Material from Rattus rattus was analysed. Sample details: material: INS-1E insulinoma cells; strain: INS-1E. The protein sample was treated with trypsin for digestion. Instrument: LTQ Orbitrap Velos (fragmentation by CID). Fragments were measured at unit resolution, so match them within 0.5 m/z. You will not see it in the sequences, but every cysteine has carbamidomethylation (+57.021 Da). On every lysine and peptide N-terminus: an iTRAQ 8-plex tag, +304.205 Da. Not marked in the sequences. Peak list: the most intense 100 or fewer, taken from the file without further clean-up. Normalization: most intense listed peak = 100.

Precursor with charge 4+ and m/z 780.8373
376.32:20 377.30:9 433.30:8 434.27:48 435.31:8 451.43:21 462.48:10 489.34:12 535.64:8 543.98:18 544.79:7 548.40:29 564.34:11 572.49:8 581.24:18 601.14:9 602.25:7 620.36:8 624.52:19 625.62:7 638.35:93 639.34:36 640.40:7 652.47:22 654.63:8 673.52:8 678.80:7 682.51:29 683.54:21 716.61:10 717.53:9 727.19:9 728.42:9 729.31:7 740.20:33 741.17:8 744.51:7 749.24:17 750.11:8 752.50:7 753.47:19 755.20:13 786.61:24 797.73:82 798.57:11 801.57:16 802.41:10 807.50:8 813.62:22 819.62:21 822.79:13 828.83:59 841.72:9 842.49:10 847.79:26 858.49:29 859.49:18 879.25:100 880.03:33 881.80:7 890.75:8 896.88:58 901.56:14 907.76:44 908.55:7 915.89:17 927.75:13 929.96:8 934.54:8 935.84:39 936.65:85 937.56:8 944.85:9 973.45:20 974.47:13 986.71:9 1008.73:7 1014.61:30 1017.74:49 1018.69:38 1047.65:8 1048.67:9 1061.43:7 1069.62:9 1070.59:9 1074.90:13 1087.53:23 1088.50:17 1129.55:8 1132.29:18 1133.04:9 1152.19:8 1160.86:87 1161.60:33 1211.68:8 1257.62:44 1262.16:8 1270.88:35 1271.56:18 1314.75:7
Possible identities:
1. RGAYGGGYGGYDDYGGYNDGYGFGSDR: near certain
Molecular formula: C130[13C]7H182N37[15N]O47
Precursor error: -0.8 ppm
Bonds covered: 15 of 26
Measured neutral mass: 3119.320 Da
Residues whose order the peaks leave open: R1-Y4, Y11-D12, Y14-G15, G24-R27
Assignments: 433.30 a1, 434.27 y4, 435.31 y4 M+1, 462.48 b7 2+, 543.98 b8 2+, 564.34 y5-NH3, 572.49 b9 2+ or b3-NH3, 581.24 y5, 601.14 b10 2+, 620.36 y6-H2O, 638.35 y6, 639.34 y6 M+1, 740.20 b12 2+, 752.50 b4, 797.73 b13 2+, 801.57 y7, 802.41 y7 M+1, 858.49 y8, 859.49 y8 M+1, 879.25 b14 2+ or y16 2+, 907.76 b15 2+, 935.84 b16 2+, 973.45 y9, 974.47 y9 M+1, 1017.74 b17 2+, 1069.62 b8-NH3 or y10-H2O, 1074.90 b18 2+, 1087.53 y10, 1088.50 y10 M+1, 1132.29 b19 2+, 1160.86 b20 2+, 1270.88 b22 2+